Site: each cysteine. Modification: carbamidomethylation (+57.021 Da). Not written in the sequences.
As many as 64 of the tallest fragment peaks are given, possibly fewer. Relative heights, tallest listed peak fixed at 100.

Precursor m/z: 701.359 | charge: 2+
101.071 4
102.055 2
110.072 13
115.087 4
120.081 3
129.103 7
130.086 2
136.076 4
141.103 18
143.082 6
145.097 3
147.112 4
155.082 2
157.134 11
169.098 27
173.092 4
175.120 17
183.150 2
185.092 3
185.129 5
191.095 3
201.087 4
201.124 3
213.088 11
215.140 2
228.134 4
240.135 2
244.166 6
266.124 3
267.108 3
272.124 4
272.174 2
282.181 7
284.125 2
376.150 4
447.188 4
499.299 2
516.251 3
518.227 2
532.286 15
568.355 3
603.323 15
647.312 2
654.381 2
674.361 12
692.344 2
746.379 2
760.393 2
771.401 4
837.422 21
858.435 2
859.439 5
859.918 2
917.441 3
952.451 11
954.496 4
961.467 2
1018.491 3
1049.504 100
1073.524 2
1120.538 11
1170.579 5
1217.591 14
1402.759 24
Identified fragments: 175.120 y1 | 532.286 y6 | 603.323 y7 | 1049.504 y11 | 143.082 b2 | 1170.579 b13 | 516.251 y11-H2O^2 | 115.087 a2 | 282.181 internal ALP | 284.125 internal APD | 376.150 internal PDY | 447.188 internal APDY | 518.227 internal PDYAA | 136.076 Y immonium
Interpretation: AALPAPDYAAASAGR
Match probability: 65%
Runners-up: AALPPADYAAASAGR (confidence 20%)
These differ by one swap of neighbours.
Neutral mass: 1400.703 Da

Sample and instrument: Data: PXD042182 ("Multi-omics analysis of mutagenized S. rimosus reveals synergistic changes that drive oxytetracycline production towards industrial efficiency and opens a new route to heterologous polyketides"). The sample analysed here came from Streptomyces rimosus subsp. rimosus. Conditions of this sample: material: cells. Protein digestion was performed with trypsin. Source instrument: Q Exactive HF. Fragments with a clear isotope pattern were recalculated as singly charged ions.